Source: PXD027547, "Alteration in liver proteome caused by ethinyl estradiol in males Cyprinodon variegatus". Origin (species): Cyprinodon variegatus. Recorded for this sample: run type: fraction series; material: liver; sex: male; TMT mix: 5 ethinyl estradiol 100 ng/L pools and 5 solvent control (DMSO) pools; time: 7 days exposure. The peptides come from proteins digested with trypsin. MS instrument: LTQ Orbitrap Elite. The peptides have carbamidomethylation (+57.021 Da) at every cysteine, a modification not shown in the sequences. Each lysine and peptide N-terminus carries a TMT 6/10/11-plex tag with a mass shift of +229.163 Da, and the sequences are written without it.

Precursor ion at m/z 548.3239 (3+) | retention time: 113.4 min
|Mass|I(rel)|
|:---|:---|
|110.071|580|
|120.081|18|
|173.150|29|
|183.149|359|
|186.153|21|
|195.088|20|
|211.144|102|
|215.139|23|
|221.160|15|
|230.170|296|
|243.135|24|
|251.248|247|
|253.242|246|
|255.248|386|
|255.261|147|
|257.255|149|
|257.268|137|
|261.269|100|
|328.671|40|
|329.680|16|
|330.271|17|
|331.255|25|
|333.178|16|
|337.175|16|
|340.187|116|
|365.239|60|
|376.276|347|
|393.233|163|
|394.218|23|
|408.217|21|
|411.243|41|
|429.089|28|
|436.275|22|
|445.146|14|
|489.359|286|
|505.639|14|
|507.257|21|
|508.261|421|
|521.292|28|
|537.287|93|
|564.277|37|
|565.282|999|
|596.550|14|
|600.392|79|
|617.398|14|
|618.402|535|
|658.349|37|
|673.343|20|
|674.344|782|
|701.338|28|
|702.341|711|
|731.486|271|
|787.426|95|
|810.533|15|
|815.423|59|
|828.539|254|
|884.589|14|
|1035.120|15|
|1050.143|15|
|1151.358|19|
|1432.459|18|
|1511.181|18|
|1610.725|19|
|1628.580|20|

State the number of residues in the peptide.
The peptide has 10 residues.

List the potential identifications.
YN(deam)GHLPIEIK
Certainty: firm
Close rivals: -

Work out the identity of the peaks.
110.071 H immonium | 183.149 internal LP-CO | 195.088 internal GH | 211.144 internal LP | 215.139 internal IE-CO | 230.170 whole tag | 243.135 internal IE | 340.187 internal PIE | 365.239 a1 | 376.276 y1 | 393.233 b1 | 408.217 b5²⁺ | 489.359 y2 | 508.261 b2 | 537.287 a3 | 565.282 b3 | 600.392 y3-H2O | 618.402 y3 | 674.344 a4 | 702.341 b4 | 731.486 y4 | 787.426 a5 | 810.533 y5-H2O | 815.423 b5 | 828.539 y5

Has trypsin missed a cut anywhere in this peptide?
No.

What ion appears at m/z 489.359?
Assignment for m/z 489.359: y2, i.e. the last 2 residues (IK), charge 1+.